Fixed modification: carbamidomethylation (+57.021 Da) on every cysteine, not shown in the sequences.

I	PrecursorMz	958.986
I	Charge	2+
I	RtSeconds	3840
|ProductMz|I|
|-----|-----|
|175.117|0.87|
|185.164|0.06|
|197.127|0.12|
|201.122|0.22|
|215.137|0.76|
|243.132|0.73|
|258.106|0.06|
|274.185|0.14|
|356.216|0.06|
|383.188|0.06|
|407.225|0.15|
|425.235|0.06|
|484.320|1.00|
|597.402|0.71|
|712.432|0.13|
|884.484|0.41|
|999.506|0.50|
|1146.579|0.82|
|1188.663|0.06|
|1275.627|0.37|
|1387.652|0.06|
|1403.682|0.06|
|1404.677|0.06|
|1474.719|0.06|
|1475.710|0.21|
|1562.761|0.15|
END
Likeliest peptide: EILSAQEFDGDN[Deamidated]LPIVR
ID confidence: 99%
Competing matches: -
Calculated mass: 1915.9527 Da
Matched intensity: 89%
Bond coverage: 13 of 16
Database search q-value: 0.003
Identified fragments: {"175.117": "y1", "274.185": "y2", "484.320": "y4", "597.402": "y5", "712.432": "y6", "884.484": "y8", "999.506": "y9", "1146.579": "y10", "1275.627": "y11", "1403.682": "y12", "1474.719": "y13", "243.132": "b2", "356.216": "b3", "425.235": "b4-H2O", "215.137": "a2", "201.122": "int LS", "258.106": "int QE", "1404.677": "y12+i"}

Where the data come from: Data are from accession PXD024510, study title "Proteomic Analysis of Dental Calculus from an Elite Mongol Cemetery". The sample: organism: Homo sapiens; material: dental calculus (archaeological); extract: SP3 protein extraction, trypsin digest. The proteins had been digested by trypsin. Measured on Q Exactive.